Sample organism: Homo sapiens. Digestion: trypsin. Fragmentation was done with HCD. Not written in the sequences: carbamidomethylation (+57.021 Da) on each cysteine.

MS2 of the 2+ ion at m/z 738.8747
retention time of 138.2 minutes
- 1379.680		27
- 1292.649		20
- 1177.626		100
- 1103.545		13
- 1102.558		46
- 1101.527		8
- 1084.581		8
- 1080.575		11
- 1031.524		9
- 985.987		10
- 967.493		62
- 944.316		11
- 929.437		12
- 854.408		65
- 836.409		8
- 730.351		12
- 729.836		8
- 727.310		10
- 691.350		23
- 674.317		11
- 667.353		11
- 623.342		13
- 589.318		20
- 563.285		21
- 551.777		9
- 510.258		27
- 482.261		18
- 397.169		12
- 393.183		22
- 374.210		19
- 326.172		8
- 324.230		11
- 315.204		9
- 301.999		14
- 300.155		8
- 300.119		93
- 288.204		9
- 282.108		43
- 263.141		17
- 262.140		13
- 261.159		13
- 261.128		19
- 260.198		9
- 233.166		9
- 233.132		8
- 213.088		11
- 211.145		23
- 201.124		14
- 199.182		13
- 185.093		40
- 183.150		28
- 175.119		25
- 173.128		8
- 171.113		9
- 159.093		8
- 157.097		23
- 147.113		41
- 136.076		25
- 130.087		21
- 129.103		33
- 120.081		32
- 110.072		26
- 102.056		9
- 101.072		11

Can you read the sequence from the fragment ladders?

Neutral mass 1475.735 Da (precursor m/z 738.8747, 2+).

y series, C-terminal end first, starting from the mass of water plus a proton (19.018):
y1 147.113: +128.095 = K
y2 262.140: +115.027 = D
y3 393.183: +131.043 = M
y5 563.285: +170.102 = maybe A + V, or G + L/I; order not shown
y6 691.350: +128.065 = Q
y7 854.408: +163.058 = Y
y8 967.493: +113.085 = L/I
y9 1080.575: +113.082 = L/I
y10 1177.626: +97.051 = P
y11 1292.649: +115.023 = D
y12 1379.680: +87.031 = S
Spacing between the final y ion and MH+: 97.06 = P

b ladder from the N-terminus, baseline proton = 1.007:
b2 185.093: +184.086 = maybe P + S; order not shown
b3 300.119: +115.026 = D
b4 397.169: +97.050 = P
b5 510.258: +113.089 = L/I
b6 623.342: +113.084 = L/I
b? 1084.581: +461.239 = an unresolved gap
Subtracting water and the last b ion from MH+: 374.15 = an unresolved gap

From these steps alone: PSDPLLYQ{170.102}MDK. Read L as L or I.

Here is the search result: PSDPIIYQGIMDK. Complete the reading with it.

170.102 Da is GI, whose residues add up to 170.106.
Peptide mass: 1475.733 Da (calculated).

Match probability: 99%
Ions assigned:
y10: 1177.626
b3: 300.119
y7: 854.408
y8: 967.493
b3-H2O: 282.108
y1: 147.113
b2: 185.093
y1-H2O: 129.103
int PI-CO: 183.150
y12: 1379.680
b5: 510.258
Y immonium: 136.076
a2: 157.097
int PI: 211.145
y6: 691.350
y3: 393.183
y1-NH3: 130.087
y5: 563.285
y11: 1292.649
y10(2+): 589.318
a5: 482.261
y2: 262.140
b6: 623.342
b4: 397.169
parent-NH3(2+): 730.351
y9: 1080.575
int DP: 213.088
int PII: 324.230
Q immonium: 101.072
y6-NH3: 674.317
int GI: 171.113
b10: 1084.581
y7-H2O: 836.409
int DPI: 326.172